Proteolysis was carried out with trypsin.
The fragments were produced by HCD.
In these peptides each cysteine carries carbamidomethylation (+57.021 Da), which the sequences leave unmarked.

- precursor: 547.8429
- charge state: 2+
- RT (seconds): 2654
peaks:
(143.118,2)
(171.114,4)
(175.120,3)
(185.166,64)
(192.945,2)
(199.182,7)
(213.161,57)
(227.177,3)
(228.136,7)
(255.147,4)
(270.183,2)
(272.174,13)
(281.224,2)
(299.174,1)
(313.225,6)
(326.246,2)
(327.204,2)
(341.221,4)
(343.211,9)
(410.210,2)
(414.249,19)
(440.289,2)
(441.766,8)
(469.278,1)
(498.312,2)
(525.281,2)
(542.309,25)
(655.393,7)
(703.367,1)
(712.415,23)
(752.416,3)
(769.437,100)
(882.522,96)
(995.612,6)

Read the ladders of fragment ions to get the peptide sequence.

The precursor, m/z 547.8429 with charge state 2+, has neutral mass 1093.671 Da.

Reading the y ions from the C-terminus, with water plus a proton (19.018) as the start:
y1 175.120: +156.102 = R
y2 272.174: +97.054 = P
y3 343.211: +71.037 = A
y4 414.249: +71.038 = A
y5 542.309: +128.060 = Q
y6 655.393: +113.084 = L/I
y7 712.415: +57.022 = G
y8 769.437: +57.022 = G
y9 882.522: +113.085 = L/I
y10 995.612: +113.090 = L/I
Difference between MH+ and the last y ion: 99.07 = V

b ions read from the N-terminal end; the starting point is a proton (1.007):
b2 213.161: +212.154 = possibly L/I + V
b3 326.246: +113.085 = L/I
b 440.289: +114.043 = possibly N, or G + G

The matching sequence is VLLGGLQAAPR, which has a calculated mass of 1093.661 Da. Note that the steps do not separate L from I.

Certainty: confident, 99%
Peak annotations:
143.118,int. LG-CO
171.114,int. LG
175.120,y(1)
185.166,a(2)
199.182,int. LL-CO
213.161,b(2)
227.177,int. LL
228.136,int. LGG
255.147,y(2)-NH3
272.174,y(2)
299.174,int. GLQ
326.246,b(3)
341.221,int. LLGG
343.211,y(3)
414.249,y(4)
440.289,b(5)
441.766,y(9) 2+
498.312,y(10) 2+
525.281,y(5)-NH3
542.309,y(5)
655.393,y(6)
712.415,y(7)
752.416,y(8)-NH3
769.437,y(8)
882.522,y(9)
995.612,y(10)